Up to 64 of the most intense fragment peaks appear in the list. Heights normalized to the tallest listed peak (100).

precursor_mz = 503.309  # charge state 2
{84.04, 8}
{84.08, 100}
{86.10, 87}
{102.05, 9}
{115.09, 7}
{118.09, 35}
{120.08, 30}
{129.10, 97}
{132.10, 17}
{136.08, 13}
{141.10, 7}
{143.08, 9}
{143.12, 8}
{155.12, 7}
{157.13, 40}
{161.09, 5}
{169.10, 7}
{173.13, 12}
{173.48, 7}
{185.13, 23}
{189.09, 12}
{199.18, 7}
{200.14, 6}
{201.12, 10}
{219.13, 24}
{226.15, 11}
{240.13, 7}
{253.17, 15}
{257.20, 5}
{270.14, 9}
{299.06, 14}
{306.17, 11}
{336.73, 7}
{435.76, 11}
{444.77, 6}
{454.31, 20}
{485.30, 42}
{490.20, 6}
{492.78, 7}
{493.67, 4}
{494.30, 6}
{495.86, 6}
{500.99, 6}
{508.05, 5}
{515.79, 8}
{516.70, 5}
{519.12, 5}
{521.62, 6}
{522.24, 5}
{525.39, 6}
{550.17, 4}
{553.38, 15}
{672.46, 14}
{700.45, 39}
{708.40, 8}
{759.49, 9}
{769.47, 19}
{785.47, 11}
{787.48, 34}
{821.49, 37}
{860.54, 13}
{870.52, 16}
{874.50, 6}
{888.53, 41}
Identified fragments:
y1 118.09
y2 219.13
y3 306.17
y6 708.40
y7 821.49
b2 185.13
b4 454.31
b5 553.38
b6 700.45
b7 787.48
b8 888.53
b8++ 444.77
y2-H2O 201.12
b7-H2O 769.47
b8-H2O 870.52
b8-H2O++ 435.76
a2 157.13
a5 525.39
a6 672.46
a7 759.49
a8 860.54
precursor-H2O++ 494.30
int(ST-CO) 161.09
int(ST) 189.09
immonium L/I 86.10
immonium F 120.08
Candidates, best first:
1. ALLRVFSTV (confident)
PTMs: none
Molecular formula: C47H80N12O12
Theoretical neutral mass: 1004.6019 Da
Explained intensity: 53%
Cleavages seen: 7 of 8
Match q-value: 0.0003
Source protein: Serine/threonine-protein kinase SMG1 (SMG1, Q96Q15)
Position in protein: 400-408
Order not shown by the fragments: A1-L2

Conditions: Sample organism: Homo sapiens. Sample details: run type: fraction series; strain: SK-N-MC expressing HLA-A*02:01; material: cells; health: Ewing sarcoma; treatment: interferon gamma; dose: 100 IU/mL; time: 24 h; extract: HLA class I peptides (bb7.2 immunoprecipitation); fraction: 9. Digestion enzyme: none used. Tandem mass spectra were obtained on Orbitrap Fusion by means of HCD fragmentation.